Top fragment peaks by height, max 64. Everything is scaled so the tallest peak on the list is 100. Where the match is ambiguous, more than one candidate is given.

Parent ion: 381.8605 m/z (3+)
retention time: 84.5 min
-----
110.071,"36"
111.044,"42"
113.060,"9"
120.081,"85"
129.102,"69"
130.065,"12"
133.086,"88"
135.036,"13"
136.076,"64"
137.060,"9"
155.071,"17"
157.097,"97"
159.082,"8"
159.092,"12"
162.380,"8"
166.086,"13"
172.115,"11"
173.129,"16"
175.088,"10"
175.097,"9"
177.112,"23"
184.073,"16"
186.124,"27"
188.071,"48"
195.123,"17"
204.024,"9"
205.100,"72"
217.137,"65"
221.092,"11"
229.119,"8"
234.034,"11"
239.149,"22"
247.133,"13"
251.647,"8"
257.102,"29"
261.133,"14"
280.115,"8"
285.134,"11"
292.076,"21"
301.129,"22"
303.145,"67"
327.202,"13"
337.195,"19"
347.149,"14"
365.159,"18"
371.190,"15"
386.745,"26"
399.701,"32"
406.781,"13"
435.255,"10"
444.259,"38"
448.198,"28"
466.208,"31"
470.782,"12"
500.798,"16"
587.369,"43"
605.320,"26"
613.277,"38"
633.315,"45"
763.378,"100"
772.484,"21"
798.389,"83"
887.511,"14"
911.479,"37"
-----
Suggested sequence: TMLGKFYHF 99%
PTMs: none
Molecular formula: C56H78N12O12S
Calculated mass: 1142.5583 Da
Explained intensity: 33%
Annotation: immonium F (120.08) | y6 (798.39) | a2 (205.10) | y2 (303.15) | immonium Y (136.08) | y4 (613.28) | y7 (911.48) | immonium H (110.07) | y6(2+) (399.70) | y3 (466.21) | y3-H2O (448.20) | y5(2+) (371.19) | y1 (166.09) | y2-H2O (285.13)

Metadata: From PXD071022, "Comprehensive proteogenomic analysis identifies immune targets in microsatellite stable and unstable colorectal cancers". Sample from Homo sapiens. Sample details: material: primary tumor tissue (colon); clinical group: colorectal adenocarcinoma; extract: HLA class I peptides (W6/32 immunoprecipitation). The workflow contained no protease digestion step. Note that the instrument was Orbitrap Ascend.